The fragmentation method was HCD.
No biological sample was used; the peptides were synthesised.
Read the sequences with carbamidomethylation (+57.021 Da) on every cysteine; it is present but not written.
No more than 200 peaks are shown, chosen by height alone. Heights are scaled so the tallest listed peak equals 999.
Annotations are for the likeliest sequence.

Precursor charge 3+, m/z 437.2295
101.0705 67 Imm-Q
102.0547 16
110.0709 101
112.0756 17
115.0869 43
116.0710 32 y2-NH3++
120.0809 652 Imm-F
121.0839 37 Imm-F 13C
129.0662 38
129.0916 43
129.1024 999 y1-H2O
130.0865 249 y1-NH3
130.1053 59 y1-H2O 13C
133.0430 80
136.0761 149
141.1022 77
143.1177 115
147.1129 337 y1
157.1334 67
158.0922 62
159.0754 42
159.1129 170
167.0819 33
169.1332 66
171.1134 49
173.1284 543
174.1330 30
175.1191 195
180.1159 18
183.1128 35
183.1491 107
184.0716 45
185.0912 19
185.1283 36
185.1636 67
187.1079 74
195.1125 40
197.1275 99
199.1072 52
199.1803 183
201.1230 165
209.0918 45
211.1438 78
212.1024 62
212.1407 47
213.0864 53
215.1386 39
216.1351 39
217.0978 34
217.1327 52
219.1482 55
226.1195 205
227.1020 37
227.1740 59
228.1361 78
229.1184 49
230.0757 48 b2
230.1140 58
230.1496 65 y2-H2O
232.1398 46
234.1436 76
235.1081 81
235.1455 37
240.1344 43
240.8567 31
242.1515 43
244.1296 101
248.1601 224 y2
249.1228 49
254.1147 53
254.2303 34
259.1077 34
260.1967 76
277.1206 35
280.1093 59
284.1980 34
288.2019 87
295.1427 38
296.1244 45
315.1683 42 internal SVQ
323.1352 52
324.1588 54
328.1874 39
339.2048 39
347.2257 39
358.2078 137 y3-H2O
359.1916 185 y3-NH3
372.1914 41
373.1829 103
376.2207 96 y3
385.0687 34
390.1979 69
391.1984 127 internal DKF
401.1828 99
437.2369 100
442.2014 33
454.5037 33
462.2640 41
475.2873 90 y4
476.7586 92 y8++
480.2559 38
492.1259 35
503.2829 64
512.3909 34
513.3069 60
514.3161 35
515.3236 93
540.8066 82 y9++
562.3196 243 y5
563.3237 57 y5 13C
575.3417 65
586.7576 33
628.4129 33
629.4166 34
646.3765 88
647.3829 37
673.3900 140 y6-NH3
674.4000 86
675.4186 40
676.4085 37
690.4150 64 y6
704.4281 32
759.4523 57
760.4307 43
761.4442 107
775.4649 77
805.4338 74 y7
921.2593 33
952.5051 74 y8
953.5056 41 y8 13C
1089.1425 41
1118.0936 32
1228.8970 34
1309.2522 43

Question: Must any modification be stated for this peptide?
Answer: No, none to report.

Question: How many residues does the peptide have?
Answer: 11 residues long.

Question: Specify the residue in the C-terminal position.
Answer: K, lysine.

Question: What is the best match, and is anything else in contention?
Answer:
1. NDKFDKSVQTK: 99%

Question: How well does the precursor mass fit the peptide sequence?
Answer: Calc. m/z 437.2297, error -0.5 ppm.